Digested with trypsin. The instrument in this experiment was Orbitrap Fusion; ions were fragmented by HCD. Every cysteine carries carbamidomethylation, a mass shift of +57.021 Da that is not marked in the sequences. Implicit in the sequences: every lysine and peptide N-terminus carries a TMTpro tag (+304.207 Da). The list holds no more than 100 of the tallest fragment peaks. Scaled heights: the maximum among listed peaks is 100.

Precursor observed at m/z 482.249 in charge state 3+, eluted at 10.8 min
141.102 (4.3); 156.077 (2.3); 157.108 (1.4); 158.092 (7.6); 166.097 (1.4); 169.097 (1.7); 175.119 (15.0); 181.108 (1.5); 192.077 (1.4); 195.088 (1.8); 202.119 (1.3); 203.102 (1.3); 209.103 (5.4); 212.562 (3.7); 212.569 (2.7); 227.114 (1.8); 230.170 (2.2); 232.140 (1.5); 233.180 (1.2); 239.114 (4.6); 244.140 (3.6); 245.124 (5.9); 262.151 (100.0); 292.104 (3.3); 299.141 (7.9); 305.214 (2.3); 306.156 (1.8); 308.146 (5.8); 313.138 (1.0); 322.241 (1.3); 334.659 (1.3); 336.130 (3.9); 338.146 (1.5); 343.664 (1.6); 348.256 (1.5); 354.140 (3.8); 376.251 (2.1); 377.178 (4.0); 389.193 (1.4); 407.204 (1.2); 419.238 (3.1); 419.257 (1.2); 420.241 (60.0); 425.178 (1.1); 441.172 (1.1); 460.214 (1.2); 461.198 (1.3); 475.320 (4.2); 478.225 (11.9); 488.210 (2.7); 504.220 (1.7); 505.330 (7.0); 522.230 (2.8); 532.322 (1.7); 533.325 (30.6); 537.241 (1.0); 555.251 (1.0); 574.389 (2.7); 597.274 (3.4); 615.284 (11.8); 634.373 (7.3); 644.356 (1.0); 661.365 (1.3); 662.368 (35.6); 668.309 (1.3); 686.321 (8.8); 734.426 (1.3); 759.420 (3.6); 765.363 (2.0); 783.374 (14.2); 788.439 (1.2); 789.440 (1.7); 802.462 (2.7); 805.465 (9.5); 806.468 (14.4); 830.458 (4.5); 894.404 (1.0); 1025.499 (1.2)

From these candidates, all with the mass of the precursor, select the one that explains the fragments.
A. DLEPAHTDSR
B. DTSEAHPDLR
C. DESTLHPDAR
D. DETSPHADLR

Option A: DLEPAHTDSR. Matched b and y ion counts: 15 for A, 4 for B, 3 for C and 4 for D.

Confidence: 99%
Peak assignments: 175.12 y1, 262.15 y2, 377.18 y3, 478.23 y4, 615.28 y5, 308.15 y5++, 686.32 y6, 343.66 y6++, 783.37 y7, 1025.50 y9, 420.24 b1, 533.33 b2, 662.37 b3, 759.42 b4, 830.46 b5, 157.11 y1-H2O, 158.09 y1-NH3, 244.14 y2-H2O, 245.12 y2-NH3, 460.21 y4-H2O, 461.20 y4-NH3, 597.27 y5-H2O, 299.14 y5-H2O++, 668.31 y6-H2O, 334.66 y6-H2O++, 765.36 y7-H2O, 894.40 y8-H2O, 644.36 b3-H2O, 505.33 a2, 634.37 a3, 802.46 a5, 141.10 internal PA-CO, 169.10 internal PA, 181.11 internal AH-CO, 209.10 internal AH, 239.11 internal HT, 306.16 internal PAH, 336.13 internal HTD-H2O, 354.14 internal HTD, 407.20 internal PAHT, 425.18 internal AHTD, 441.17 internal HTDS, 522.23 internal PAHTD, 305.21 tag ion